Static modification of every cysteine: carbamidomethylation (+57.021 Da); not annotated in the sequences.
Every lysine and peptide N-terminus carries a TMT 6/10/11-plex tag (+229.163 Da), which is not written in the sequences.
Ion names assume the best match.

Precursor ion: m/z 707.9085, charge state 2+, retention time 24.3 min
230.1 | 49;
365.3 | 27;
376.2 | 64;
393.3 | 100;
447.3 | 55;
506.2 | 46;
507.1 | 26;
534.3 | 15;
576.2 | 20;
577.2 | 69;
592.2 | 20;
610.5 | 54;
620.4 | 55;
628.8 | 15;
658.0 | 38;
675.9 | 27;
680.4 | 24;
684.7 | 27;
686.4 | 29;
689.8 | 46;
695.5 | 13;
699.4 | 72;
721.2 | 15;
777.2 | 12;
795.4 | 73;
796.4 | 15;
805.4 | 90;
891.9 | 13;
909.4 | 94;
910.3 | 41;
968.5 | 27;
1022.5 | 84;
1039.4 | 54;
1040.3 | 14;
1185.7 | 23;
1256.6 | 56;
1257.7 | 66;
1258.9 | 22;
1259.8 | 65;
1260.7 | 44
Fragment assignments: b1 at 393.3 | y6 at 909.4 | b5 at 805.4 | y7 at 1022.5 | y5 at 795.4 | y1 at 376.2 | y2 at 447.3 | b3 at 620.4 | b7 at 1039.4 | y3 at 610.5 | b2 at 506.2 | y6+i at 910.3 | b6 at 968.5 | a1 at 365.3 | a3 or y3-H2O at 592.2 | y5+i at 796.4 | b7+i at 1040.3
Top hit: YINGQYAK
Confidence in the match: 99%
Mods: only the fixed ones
Molecular formula: C60[13C]8H105N13[15N]2O17
Precursor error: +0.2 ppm
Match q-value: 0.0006
Protein's organism: Mus musculus
Observed mass: 1413.802 Da
Order not fixed by the main ion series: G4-Q5

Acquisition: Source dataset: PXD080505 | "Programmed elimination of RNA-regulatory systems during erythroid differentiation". Species in the dataset: Homo sapiens and Mus musculus. Sample conditions: material: sorted blood reticulocytes; method: TMT multiplexed, SPS-MS3 with FAIMS; fraction: BPRP fraction 12. Enzyme used for proteolysis: trypsin. Acquired with CID fragmentation. Expect fragment mass errors of up to 0.5 m/z.